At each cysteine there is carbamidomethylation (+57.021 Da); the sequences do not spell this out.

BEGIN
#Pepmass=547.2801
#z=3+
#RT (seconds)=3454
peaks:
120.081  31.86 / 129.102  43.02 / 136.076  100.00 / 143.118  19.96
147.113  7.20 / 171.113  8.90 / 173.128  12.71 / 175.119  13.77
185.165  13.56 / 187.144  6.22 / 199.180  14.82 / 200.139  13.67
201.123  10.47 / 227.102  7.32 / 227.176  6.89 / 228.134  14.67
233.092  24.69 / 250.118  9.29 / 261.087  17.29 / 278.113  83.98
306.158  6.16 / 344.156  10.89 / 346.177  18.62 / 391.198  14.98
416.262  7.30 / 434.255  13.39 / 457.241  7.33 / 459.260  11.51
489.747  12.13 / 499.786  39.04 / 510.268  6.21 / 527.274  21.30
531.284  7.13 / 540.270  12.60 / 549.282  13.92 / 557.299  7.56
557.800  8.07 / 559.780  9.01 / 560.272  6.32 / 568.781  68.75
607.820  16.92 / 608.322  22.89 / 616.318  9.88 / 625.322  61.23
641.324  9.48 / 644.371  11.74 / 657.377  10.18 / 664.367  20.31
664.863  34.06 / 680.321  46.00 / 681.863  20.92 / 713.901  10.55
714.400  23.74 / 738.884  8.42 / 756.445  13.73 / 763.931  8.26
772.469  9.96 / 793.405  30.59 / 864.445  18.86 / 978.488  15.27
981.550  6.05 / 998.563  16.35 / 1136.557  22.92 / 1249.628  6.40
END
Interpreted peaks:
175.119  y1
306.158  y2
434.255  y3
549.282  y4
680.321  y5
793.405  y6
864.445  y7
978.488  y8
489.747  y8²⁺
540.270  y9²⁺
1136.557  y10
568.781  y10²⁺
1249.628  y11
625.322  y11²⁺
681.863  y12²⁺
738.884  y13²⁺
278.113  b2
391.198  b3
559.780  y10-H2O²⁺
560.272  y10-NH3²⁺
616.318  y11-H2O²⁺
261.087  b2-NH3
250.118  a2
143.118  int(LG-CO)
171.113  int(LG)
199.180  int(IL-CO)
200.139  int(NI-CO)
227.176  int(IL)
228.134  int(NI)
344.156  int(GTNA)
136.076  Y immonium
Top hit: YNILGTNAIMDKMR [confident]
Elemental formula: C70H118N20O21S2
Monoisotopic mass: 1638.8222 Da
Protein: Heterogeneous nuclear ribonucleoprotein U-like protein 1 (HNRNPUL1, Q9BUJ2)
Protein positions: 450-463
Residues the ladder does not order: none
Probably mixed in: MKLGVQVVITDPEKLDQIR/4 at m/z 546.31, with y3 416.262, y4 531.284, y5 644.371, b6 657.377, b7 756.445, y6 772.469, y8 998.563

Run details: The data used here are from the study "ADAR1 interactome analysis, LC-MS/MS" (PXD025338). Sample from Homo sapiens. Sample details: strain: HEK-293T; material: cells. Peptides were generated by digestion with trypsin. The instrument was Q Exactive, and the fragmentation method was HCD.